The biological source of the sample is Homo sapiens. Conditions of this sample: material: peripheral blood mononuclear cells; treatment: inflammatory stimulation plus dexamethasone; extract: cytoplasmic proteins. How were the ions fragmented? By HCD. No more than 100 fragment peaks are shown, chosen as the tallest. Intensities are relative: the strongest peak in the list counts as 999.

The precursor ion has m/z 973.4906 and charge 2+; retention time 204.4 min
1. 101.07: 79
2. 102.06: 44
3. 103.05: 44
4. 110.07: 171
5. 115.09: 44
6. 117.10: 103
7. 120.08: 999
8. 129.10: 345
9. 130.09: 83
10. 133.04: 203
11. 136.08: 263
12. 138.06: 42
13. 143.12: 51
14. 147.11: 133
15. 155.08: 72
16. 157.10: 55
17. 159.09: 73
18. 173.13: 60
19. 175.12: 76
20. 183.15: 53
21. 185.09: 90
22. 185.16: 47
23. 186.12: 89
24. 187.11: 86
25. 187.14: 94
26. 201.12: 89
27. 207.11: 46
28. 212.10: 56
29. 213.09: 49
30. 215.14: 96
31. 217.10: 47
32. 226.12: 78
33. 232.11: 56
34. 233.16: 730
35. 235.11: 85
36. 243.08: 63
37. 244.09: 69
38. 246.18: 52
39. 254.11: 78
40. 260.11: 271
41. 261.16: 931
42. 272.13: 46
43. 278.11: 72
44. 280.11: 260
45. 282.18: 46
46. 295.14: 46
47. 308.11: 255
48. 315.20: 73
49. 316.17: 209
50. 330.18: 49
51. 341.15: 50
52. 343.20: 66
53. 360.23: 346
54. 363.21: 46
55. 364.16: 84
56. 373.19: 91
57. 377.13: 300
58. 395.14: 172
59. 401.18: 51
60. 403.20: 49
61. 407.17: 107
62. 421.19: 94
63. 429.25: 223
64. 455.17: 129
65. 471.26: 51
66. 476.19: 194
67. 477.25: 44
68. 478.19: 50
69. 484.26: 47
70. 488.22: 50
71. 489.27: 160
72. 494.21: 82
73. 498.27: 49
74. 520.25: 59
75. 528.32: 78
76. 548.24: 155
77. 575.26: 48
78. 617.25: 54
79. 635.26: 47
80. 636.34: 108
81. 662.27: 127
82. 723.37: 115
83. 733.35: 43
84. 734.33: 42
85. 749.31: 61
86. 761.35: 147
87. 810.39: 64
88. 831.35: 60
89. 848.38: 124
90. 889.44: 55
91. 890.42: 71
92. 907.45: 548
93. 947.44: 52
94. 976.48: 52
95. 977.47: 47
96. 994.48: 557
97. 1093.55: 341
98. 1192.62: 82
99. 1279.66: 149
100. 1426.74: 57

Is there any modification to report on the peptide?
Yes. Mods: carbamidomethylation on C4.

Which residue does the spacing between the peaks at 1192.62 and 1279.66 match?
The match is serine (S): gap 87.04, residue mass 87.03.

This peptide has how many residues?
Residues: 17.

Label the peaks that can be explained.
y1: 147.11
y2: 246.18
y4: 489.27
y5: 636.34
y6: 723.37
y7: 810.39
y8: 907.45
y9: 994.48
y10: 1093.55
y11: 1192.62
y12: 1279.66
y13: 1426.74
b2: 261.16
b3: 360.23
b4: 520.25
y1-H2O: 129.10
y1-NH3: 130.09
y3-NH3: 343.20
y4-H2O: 471.26
y8-H2O: 889.44
y8-NH3: 890.42
y9-H2O: 976.48
y9-NH3: 977.47
a2: 233.16
SP-CO internal: 157.10
SP internal: 185.09
SV internal: 187.11
FS-CO internal: 207.11
FS-H2O internal: 217.10
VC(+57.02)-CO internal: 232.11
FS internal: 235.11
EN internal: 244.09
SPS-H2O internal: 254.11
VC(+57.02) internal: 260.11
SPS internal: 272.13
C(+57.02)F-CO internal: 280.11
C(+57.02)F internal: 308.11
LVC(+57.02) internal: 373.19
C(+57.02)FS-H2O internal: 377.13
C(+57.02)FS internal: 395.14
VC(+57.02)F internal: 407.17
VC(+57.02)FS internal: 494.21
PSSFE internal: 548.24
PSSFEN internal: 662.27
E immonium: 102.06
F immonium: 120.08
C(cam) immonium: 133.04

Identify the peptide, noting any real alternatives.
FLVC(+57.02)FSVVSPSSFENVK (prob. 99%)

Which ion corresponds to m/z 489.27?
m/z 489.27 is assigned as y4, that is, the last 4 residues (ENVK), charge 1+.

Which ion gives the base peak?
m/z 120.08 represents F immonium, namely the immonium ion of phenylalanine.